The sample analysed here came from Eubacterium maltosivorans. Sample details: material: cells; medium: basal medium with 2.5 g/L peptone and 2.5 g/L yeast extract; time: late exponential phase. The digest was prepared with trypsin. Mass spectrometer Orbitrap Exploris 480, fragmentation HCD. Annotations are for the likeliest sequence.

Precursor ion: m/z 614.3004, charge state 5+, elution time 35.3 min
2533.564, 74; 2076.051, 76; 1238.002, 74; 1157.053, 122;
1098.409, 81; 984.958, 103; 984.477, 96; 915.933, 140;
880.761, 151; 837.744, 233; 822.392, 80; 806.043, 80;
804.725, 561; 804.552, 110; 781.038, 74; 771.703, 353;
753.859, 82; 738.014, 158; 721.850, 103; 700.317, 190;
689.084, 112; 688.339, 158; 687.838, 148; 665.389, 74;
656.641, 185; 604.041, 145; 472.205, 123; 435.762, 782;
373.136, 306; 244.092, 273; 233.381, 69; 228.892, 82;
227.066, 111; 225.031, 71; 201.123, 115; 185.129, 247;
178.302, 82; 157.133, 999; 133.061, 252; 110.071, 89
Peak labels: 110.07 -> immonium H | 157.13 -> a2 | 185.13 -> b2 | 201.12 -> internal VT | 244.09 -> internal DQ | 373.14 -> internal DQE | 435.76 -> y7²⁺ | 472.21 -> internal DQEV | 656.64 -> y17³⁺ | 687.84 -> y12²⁺ | 688.34 -> y12²⁺+i | 700.32 -> y18³⁺ | 738.01 -> y19³⁺ | 771.70 -> y20³⁺ | 804.73 -> y21³⁺ | 837.74 -> y22³⁺ | 880.76 -> y23³⁺ | 915.93 -> y16²⁺ | 984.48 -> y17²⁺ | 1157.05 -> y20²⁺
Match: AIDQEVVTLMHSTHMGC[+71.0371]ASDPESILRR
ID confidence: unlikely